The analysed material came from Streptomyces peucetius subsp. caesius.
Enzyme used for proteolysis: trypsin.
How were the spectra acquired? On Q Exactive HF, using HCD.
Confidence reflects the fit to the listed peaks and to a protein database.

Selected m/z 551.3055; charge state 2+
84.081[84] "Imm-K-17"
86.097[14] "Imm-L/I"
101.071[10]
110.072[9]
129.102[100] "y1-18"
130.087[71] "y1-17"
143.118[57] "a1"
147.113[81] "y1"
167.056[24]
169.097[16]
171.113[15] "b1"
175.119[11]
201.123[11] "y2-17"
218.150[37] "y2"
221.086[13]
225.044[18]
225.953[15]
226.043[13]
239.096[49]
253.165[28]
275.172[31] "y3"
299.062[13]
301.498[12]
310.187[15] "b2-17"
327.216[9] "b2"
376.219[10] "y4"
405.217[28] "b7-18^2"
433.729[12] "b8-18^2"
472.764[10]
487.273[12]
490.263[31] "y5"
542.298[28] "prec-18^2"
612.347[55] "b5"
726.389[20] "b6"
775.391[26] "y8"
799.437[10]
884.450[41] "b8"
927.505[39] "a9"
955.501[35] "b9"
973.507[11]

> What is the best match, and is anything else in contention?
(+57.02)-LRVADNTGAK (prob. 0.90)

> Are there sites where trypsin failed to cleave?
The count is 1, after R2.

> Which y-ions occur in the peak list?
y1, y2, y3, y4, y5 and y8.

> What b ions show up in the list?
b1, b2, b5, b6, b8 and b9.

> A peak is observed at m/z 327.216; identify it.
m/z: 327.216 | Ion: b2 | Description: the first 2 residues (LR), charge 1+